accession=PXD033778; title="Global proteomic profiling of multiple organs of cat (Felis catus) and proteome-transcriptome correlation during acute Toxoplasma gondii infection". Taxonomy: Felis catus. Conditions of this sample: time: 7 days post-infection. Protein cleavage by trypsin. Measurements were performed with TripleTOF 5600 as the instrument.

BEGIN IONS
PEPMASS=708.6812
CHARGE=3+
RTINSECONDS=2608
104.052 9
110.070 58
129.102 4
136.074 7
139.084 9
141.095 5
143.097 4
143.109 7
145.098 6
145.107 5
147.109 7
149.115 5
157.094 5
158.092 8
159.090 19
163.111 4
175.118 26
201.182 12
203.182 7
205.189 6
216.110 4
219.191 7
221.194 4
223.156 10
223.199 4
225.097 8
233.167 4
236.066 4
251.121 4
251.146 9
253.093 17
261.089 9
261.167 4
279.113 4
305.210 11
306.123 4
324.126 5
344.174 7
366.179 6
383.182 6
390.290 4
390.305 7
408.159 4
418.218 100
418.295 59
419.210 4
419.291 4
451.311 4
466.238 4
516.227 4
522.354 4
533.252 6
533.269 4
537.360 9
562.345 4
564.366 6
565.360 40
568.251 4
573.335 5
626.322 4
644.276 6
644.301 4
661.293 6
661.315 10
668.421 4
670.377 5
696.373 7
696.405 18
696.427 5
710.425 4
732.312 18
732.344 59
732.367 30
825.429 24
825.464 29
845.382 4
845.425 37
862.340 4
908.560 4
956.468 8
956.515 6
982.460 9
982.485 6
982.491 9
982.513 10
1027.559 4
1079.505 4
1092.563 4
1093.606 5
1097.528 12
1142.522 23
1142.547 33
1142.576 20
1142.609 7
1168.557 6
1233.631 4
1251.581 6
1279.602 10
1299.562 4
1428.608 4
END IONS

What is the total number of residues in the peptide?
15 amino acid residues.

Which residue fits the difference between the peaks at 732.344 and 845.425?
Difference 113.081, in line with leucine or isoleucine (L/I) (residue mass 113.084).

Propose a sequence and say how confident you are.
[+304.2054]-LFMEMADHLAQDGWR
Est. probability: 99%

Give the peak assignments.
imm(M) 104.05, imm(H) 110.07, y1-NH3 158.09, imm(W) 159.09, y1 175.12, internal-DH-CO 225.10, internal-FM-CO 251.12, internal-DH 253.09, internal-ME 261.09, internal-FM 279.11, tag ion 305.21, y2-NH3 344.17, internal-DHL 366.18, a1 390.31, internal-FME 408.16, y3 418.22, b1 418.30, y4-NH3 516.23, y4 533.25, a2 537.36, b2 565.36, y5-NH3 644.28, y5 661.32, a3 668.42, b3 696.41, y6 732.34, b10^2+ 732.37, b4 825.46, y7 845.43, y8 982.49, y9-H2O 1079.51, y9 1097.53, b7 1142.55, y10 1168.56, b8 1279.60, y12 1428.61

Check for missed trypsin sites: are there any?
No missed sites.

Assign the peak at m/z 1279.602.
Identity of m/z 1279.602: b8 - the first 8 residues (LFMEMADH), charge 1+.

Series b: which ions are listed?
b1, b2, b3, b4, b7, b8 and b10.

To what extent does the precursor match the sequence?
The error is -0.8 ppm, given a calculated m/z of 708.6818.